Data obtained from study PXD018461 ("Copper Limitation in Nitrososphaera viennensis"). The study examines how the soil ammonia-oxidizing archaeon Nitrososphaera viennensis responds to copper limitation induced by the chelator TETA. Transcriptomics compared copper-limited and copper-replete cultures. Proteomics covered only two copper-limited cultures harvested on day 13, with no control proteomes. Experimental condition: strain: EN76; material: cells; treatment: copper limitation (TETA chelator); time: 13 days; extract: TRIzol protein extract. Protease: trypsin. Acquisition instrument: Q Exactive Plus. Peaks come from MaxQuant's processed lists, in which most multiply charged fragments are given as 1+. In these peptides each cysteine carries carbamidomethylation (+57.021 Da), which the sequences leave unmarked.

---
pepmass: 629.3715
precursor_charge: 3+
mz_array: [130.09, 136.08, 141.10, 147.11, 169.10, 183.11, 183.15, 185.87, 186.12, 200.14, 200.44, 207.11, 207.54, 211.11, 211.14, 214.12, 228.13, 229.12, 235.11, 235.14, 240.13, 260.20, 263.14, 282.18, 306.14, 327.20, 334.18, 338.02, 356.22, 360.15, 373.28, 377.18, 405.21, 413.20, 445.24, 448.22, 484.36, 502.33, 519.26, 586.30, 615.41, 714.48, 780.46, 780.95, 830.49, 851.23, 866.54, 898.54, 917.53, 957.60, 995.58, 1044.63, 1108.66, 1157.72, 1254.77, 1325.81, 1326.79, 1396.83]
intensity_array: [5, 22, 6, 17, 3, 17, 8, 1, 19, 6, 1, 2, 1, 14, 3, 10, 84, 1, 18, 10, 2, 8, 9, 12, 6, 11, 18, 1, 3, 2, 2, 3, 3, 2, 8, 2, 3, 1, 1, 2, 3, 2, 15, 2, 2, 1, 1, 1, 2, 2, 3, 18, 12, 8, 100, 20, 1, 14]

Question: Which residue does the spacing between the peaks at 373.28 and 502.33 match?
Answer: The two peaks differ by 129.05; this matches glutamate (E), residue mass 129.04.

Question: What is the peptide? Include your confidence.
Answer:
#1 INVYAAPLSDKVIELLK | 0.99

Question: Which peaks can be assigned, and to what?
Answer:
| m/z | ion |
|---|---|
| 147.11 | y1 |
| 260.20 | y2 |
| 373.28 | y3 |
| 502.33 | y4 |
| 615.41 | y5 |
| 714.48 | y6 |
| 957.60 | y8 |
| 1044.63 | y9 |
| 1157.72 | y10 |
| 1254.77 | y11 |
| 1325.81 | y12 |
| 1396.83 | y13 |
| 780.46 | y14^2 |
| 228.13 | b2 |
| 327.20 | b3 |
| 130.09 | y1-NH3 |
| 211.11 | b2-NH3 |
| 200.14 | a2 |
| 141.10 | int. AP-CO |
| 169.10 | int. AP |
| 183.15 | int. PL-CO |
| 186.12 | int. NV-CO |
| 207.11 | int. YA-CO |
| 211.14 | int. PL |
| 214.12 | int. NV |
| 235.11 | int. YA |
| 235.14 | int. VY-CO |
| 240.13 | int. AAP |
| 263.14 | int. VY |
| 282.18 | int. APL |
| 306.14 | int. YAA |
| 334.18 | int. VYA |
| 377.18 | int. NVY |
| 405.21 | int. VYAA |
| 413.20 | int. PLSD |
| 448.22 | int. NVYA |
| 136.08 | immonium Y |

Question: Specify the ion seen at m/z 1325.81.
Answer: For m/z 1325.81, the assignment is y12: the last 12 residues (APLSDKVIELLK), charge 1+.

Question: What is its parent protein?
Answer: Uncharacterized protein (NVIE_008290, A0A060HPB3), residues 92 to 108.

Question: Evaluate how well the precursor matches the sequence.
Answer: m/z (calc) = 629.3714; error = +0.1 ppm.

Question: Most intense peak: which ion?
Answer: Ion y11 is the peak at m/z 1254.77: the last 11 residues (PLSDKVIELLK), charge 1+.